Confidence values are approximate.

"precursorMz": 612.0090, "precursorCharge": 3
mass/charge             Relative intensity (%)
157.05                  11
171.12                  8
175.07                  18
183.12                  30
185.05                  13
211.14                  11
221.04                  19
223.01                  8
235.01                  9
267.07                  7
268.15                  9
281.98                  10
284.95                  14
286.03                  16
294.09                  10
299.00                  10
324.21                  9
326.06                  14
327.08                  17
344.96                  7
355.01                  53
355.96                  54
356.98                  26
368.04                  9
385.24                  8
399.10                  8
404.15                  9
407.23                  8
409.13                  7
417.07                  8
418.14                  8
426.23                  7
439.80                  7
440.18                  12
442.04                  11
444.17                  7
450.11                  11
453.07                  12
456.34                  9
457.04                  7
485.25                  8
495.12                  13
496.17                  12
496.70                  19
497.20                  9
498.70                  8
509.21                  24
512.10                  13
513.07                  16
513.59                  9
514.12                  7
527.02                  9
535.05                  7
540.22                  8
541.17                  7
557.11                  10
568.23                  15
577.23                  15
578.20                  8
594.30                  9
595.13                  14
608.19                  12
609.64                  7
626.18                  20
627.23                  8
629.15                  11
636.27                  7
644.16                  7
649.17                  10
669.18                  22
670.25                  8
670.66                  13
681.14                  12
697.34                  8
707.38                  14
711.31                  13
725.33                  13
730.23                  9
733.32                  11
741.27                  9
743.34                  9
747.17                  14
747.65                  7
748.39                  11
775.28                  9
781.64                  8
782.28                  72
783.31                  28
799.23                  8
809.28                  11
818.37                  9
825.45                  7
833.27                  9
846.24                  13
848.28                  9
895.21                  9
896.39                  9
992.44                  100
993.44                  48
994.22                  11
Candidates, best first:
- LATISGTVVPILC(+57.02)GSAFK | 0.99
Modified residues: carbamidomethylation on C13
Chemical formula: C83H140N20O24S
Share of listed intensity explained: 33%
Cleavages seen: 11 of 17
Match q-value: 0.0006
Protein: Elongation factor G 1 (fusA1, Q118Z3)
Position in protein: 246-263
Observed mass: 1833.005 Da
Order not shown by the fragments: L1-A2, S5-T7, P10-I11, G14-S15, F17-K18
Fragment matches:
- y2, 294.09
- y3 2+, 183.12
- y5, 509.21
- y6, 669.18
- y7, 782.28
- y9, 992.44
- y9 2+, 496.70
- y16 2+, 825.45
- b2, 185.05
- b3, 286.03
- b4, 399.10
- b7, 644.16
- b8, 743.34
- b11 2+, 527.02
- b8-H2O, 725.33
- a2, 157.05
- y6 isotope, 670.25
- y7 isotope, 783.31
- y9 isotope, 993.44

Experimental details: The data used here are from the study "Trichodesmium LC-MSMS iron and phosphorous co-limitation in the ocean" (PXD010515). Sample organism: Trichodesmium erythraeum IMS101. Conditions of this sample: strain: IMS101. The protease used was trypsin. Analysis was carried out on Orbitrap Fusion. Fragment masses are of low resolution, good to about 0.5 m/z.